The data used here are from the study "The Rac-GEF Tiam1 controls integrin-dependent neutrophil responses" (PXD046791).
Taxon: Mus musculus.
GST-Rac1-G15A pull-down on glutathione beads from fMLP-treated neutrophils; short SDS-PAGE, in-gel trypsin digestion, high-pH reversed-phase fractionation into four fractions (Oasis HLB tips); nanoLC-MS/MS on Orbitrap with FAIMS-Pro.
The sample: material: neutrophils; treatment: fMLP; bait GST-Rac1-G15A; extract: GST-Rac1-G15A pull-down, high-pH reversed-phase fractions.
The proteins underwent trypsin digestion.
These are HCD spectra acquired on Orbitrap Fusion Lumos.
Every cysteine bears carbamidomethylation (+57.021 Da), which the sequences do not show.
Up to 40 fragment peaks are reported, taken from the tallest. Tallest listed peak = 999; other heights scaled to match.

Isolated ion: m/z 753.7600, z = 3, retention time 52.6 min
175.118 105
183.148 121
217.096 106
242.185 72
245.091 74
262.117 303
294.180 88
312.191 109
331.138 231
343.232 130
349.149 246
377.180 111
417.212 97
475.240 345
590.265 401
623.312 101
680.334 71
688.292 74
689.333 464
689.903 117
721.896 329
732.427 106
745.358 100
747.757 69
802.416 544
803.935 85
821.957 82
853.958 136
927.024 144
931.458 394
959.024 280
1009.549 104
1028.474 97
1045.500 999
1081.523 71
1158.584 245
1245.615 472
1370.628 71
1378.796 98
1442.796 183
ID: KLTPITYPQGLAM(+15.99)AK(+14.02)EIGAVK (0.20); else KLTPITYPQGLAM(+15.99)AKE(+14.02)IGAVK (0.10); else something else (0.70)
Precursor neutral mass: 2258.258 Da
Annotation, assuming the first:
- 1442.796: y14
- 721.896: y14(2+)
- 853.958: y16(2+)
- 959.024: y18(2+)
- 1009.549: y19(2+)
- 242.185: b2
- 343.232: b3
- 1378.796: y14-CH4SO
- 689.903: y14-CH4SO(2+)
- 821.957: y16-CH4SO(2+)
- 927.024: y18-CH4SO(2+)
- 732.427: precursor-CH4SO(3+)
- 747.757: precursor-H2O(3+)